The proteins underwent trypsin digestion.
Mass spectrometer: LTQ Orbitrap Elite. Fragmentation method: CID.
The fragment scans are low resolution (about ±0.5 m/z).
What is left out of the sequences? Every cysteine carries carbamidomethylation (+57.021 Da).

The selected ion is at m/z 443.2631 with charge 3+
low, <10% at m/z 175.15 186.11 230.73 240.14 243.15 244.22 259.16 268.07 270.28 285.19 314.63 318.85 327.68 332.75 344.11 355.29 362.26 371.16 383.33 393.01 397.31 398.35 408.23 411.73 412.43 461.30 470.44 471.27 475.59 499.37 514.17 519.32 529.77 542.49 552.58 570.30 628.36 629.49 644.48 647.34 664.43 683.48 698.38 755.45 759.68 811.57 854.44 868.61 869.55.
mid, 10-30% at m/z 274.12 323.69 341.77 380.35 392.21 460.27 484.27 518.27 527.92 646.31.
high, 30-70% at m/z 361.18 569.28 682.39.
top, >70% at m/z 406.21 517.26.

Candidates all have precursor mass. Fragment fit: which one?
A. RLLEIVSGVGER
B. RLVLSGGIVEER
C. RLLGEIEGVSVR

C - RLLGEIEGVSVR. Matches among the b and y ions: 14 for A, 10 for B and 23 for C.

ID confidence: 0.99
Peak assignments: y1 175.15; y2 274.12; y3 361.18; y4 460.27; y5 517.26; y5++ 259.16; y6 646.31; y6++ 323.69; y7++ 380.35; y10++ 529.77; b3 383.33; b5 569.28; b5++ 285.19; b6 682.39; b6++ 341.77; b7 811.57; b7++ 406.21; b9++ 484.27; b10++ 527.92; b7-H2O++ 397.31; a3 355.29; y3 iso1 362.26; y4 iso1 461.30; y5 iso1 518.27; b5 iso1 570.30; y6 iso1 647.34; b6 iso1 683.48